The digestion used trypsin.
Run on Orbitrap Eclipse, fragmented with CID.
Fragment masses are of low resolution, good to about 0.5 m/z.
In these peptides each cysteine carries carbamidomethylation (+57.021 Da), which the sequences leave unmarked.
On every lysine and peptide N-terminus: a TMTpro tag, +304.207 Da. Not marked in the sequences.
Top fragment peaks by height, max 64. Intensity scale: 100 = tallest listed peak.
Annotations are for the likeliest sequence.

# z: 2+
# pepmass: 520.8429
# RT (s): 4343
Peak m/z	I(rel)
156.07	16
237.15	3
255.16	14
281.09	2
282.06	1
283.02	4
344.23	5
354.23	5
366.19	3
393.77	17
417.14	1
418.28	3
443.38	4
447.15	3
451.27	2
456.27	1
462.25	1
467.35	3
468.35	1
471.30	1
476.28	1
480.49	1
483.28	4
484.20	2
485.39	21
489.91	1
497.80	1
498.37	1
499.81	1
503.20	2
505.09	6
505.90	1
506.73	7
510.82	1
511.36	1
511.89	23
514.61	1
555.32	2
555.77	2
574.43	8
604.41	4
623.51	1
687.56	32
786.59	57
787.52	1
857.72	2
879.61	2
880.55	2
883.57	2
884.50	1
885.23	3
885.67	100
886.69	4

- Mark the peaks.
  156.07  y1
255.16  y2
354.23  y3
467.35  y4
418.28  b1
574.43  b3
687.56  b4
786.59  b5
885.67  b6
237.15  y2-H2O
511.89  precursor-H2O++
787.52  b5 isotope
886.69  b6 isotope

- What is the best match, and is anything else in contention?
  - IGVIVVH [0.99]

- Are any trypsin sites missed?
  Zero missed sites.